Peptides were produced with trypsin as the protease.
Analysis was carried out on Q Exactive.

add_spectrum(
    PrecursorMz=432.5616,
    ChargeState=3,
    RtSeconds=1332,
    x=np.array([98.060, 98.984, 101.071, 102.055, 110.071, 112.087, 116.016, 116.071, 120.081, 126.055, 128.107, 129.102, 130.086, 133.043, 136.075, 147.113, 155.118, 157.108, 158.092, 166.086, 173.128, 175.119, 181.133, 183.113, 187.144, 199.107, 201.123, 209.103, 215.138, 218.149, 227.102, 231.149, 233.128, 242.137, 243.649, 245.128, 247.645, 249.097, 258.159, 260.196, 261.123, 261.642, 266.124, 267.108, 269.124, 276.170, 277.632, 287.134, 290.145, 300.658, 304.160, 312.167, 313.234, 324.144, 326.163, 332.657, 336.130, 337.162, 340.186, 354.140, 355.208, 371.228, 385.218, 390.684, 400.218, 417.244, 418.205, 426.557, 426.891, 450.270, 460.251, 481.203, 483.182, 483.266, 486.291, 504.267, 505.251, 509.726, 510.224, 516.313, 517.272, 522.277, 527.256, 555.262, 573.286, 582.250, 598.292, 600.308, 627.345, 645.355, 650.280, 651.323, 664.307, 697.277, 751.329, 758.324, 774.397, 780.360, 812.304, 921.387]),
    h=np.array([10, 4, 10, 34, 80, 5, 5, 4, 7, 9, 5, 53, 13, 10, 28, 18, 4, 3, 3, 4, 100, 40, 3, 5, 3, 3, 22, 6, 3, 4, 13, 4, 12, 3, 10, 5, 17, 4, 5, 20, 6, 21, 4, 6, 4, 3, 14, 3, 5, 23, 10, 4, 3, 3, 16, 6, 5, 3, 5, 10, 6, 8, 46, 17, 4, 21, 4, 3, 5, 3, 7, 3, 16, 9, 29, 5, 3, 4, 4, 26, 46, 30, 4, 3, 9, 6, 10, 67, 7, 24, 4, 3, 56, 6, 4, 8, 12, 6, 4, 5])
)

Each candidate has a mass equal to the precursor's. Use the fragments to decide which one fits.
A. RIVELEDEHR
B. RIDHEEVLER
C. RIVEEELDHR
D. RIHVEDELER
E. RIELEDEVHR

The answer is B, RIDHEEVLER.

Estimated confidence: 0.99
Annotation: y1 at 175.119 | y2 at 304.160 | y3 at 417.244 | y4 at 516.313 | y5 at 645.355 | y6 at 774.397 | b3 at 385.218 | b4 at 522.277 | b4(2+) at 261.642 | b5 at 651.323 | b5(2+) at 326.163 | b6 at 780.360 | b6(2+) at 390.684 | y1-18 at 157.108 | y1-17 at 158.092 | y2-17 at 287.134 | y3-17 at 400.218 | y5-18 at 627.345 | b4-18 at 504.267 | b4-17 at 505.251 | p-18(3+) at 426.557 | immonium E at 102.055 | immonium H at 110.071 | immonium R-17 at 112.087 | p-18(3+) 13C at 426.891